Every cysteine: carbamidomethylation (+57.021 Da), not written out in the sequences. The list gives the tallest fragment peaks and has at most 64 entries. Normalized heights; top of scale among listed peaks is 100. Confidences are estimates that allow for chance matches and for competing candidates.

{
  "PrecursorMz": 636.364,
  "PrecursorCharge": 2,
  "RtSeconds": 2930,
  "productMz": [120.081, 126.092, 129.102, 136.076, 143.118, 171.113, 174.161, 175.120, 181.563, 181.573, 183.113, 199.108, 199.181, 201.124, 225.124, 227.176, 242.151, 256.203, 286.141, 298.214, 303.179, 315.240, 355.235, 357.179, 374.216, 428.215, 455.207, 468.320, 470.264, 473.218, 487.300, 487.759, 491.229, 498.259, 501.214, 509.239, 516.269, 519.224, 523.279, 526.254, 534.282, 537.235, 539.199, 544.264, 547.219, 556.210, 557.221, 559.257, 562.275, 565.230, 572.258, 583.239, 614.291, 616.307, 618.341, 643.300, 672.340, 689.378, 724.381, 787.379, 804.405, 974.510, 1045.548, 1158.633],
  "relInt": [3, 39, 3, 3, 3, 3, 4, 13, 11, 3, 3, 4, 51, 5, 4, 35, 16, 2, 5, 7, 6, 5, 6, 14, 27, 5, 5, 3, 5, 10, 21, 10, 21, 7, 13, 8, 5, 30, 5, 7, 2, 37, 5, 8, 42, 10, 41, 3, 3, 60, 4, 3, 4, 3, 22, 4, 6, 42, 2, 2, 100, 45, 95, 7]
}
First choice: LLAK[Acetyl]DAMIAQR
Confidence: 0.99
Competing matches: none found
Elemental formula: C55H98N16O16S
Explained intensity: 60%
Protein: Exosome complex exonuclease DIS3 (DIS3, Q08162)
Residues: 372-382
Species: Saccharomyces cerevisiae
Observed mass: 1270.713 Da
Residues the ladder does not order: none
Peak assignments: {"imm(K(ac)-NH3)": 126.092, "imm(K(ac))": 143.118, "y1": 175.120, "a2": 199.181, "b2": 227.176, "int. AK[Acetyl]": 242.151, "int. K[Acetyl]D": 286.141, "b3": 298.214, "y2": 303.179, "int. LAK[Acetyl]": 355.235, "int. AK[Acetyl]D": 357.179, "y3": 374.216, "int. AK[Acetyl]DA": 428.215, "b4": 468.320, "int. LAK[Acetyl]D": 470.264, "y4": 487.300, "y8 2+": 487.759, "y9 2+": 523.279, "y5": 618.341, "y6": 689.378, "y7-NH3": 787.379, "y7": 804.405, "y8": 974.510, "y9": 1045.548, "y10": 1158.633}

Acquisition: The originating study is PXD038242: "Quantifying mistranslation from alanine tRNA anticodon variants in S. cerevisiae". Material from Saccharomyces cerevisiae was analysed. Experimental condition: material: cells; medium: medium lacking leucine and uracil. Peptides were produced with trypsin as the protease. Fragmentation was carried out by HCD, with Orbitrap Eclipse as the instrument.